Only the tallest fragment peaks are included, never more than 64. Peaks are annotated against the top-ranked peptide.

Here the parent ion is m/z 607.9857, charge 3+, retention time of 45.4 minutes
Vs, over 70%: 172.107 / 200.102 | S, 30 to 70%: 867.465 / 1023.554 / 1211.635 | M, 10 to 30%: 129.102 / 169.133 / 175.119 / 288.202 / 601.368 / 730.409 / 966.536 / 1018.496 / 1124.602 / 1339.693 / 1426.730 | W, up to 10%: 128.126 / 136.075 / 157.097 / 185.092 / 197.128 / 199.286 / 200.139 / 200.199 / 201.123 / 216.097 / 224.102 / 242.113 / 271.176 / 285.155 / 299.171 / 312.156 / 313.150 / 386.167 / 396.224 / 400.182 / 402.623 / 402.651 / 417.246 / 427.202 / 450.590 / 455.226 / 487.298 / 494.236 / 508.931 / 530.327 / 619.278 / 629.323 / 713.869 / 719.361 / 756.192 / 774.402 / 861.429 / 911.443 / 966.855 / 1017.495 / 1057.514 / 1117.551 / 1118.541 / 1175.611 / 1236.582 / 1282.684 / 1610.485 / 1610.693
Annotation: 175.119 (y1), 288.202 (y2), 417.246 (y3), 530.327 (y4), 601.368 (y5), 730.409 (y6), 867.465 (y7), 966.536 (y8), 1023.554 (y9), 1124.602 (y10), 1211.635 (y11), 1282.684 (y12), 1339.693 (y13), 1426.730 (y14), 713.869 (y14^2), 200.102 (b2), 299.171 (b3), 396.224 (b4), 172.107 (a2), 271.176 (a3), 129.102 (internal-GV-CO), 157.097 (internal-GV), 169.133 (internal-VP-CO), 185.092 (internal-PS), 197.128 (internal-VP), 216.097 (internal-SGA), 224.102 (internal-PSG-H2O), 242.113 (internal-PSG), 313.150 (internal-PSGA), 400.182 (internal-PSGAS)
Peptide call: (cam)-AAVPSGASTGVHEALELR (prob. 70%)

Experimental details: The biological material was derived from Schistosoma mansoni. Recorded for this sample: material: esophageal fragment of adult worm; time: adult, 45 days after mouse infection. The sample was digested using trypsin. The instrument used was Q Exactive HF.